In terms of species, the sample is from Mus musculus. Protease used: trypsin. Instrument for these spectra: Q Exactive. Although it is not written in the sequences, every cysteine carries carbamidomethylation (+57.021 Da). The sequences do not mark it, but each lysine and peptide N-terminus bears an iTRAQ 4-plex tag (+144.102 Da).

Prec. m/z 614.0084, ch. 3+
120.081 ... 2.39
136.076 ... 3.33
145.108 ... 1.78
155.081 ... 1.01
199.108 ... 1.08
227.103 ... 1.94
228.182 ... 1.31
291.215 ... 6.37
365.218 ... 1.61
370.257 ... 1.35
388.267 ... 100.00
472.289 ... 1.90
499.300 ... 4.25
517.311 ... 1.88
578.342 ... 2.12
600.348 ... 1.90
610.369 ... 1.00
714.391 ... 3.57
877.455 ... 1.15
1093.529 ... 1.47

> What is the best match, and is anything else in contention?
* VLDQNYSEVFLPK [confident]

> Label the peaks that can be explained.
{"120.081": "immonium F", "136.076": "immonium Y", "145.108": "intact tag", "291.215": "y1", "370.257": "y2-18", "388.267": "y2", "472.289": "b3", "600.348": "b4", "714.391": "b5", "877.455": "b6", "1093.529": "b8"}

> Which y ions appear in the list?
y1 and y2.

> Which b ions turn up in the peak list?
b3, b4, b5, b6 and b8.

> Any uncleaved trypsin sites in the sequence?
None were missed.